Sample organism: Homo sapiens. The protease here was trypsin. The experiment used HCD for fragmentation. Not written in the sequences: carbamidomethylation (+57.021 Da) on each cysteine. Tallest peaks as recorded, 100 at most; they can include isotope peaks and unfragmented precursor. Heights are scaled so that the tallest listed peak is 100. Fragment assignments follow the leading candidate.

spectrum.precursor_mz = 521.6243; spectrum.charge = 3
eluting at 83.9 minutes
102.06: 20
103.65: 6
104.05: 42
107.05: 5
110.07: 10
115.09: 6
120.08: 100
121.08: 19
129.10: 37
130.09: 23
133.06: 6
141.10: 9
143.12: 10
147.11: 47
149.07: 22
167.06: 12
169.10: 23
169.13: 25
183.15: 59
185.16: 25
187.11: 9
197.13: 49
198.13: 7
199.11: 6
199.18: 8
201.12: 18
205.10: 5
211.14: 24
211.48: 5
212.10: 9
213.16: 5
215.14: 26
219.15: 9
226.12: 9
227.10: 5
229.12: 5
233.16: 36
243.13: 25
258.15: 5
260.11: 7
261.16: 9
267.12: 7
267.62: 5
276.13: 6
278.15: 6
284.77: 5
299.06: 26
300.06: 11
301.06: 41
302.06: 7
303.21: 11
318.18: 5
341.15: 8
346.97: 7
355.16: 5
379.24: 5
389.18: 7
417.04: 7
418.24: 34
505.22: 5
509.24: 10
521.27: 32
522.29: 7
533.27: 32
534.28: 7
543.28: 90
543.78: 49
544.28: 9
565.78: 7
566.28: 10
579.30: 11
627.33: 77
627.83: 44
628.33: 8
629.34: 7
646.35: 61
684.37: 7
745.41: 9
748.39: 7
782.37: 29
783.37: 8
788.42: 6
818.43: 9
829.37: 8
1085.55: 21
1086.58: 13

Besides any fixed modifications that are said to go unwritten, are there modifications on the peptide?
Yes, the following: deamidation on N11.

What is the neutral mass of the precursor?
Take the m/z, subtract 1.00728, multiply what remains by 3, and you get 1561.851 Da.

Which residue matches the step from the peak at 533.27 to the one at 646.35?
They sit 113.08 apart, and that matches leucine or isoleucine (L/I) (residue mass 113.08).

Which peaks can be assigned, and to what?
  102.06 immonium E
  129.10 y(1)-H2O
  130.09 y(1)-NH3
  147.11 y(1)
  169.13 a(2)
  197.13 b(2)
  198.13 b(2) isotope
  303.21 y(2)
  341.15 PNE internal
  379.24 PIPA internal
  418.24 y(3)
  509.24 PAPNE internal
  533.27 y(4)
  543.28 y(9) 2+
  543.78 y(9) 2+ isotope
  544.28 y(9) 2+ 2nd isotope
  627.33 y(11) 2+
  627.83 y(11) 2+ isotope
  628.33 y(11) 2+ 2nd isotope
  646.35 y(5)
  745.41 y(6)
  818.43 b(8)
  1085.55 y(9)

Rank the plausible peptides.
#1 VPIPAPNEVLN(+0.98)DRK (near certain)

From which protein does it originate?
pre-mRNA 3' end processing protein WDR33 (WDR33, Q9C0J8), residues 513 to 526.

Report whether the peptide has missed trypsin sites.
1, after R13.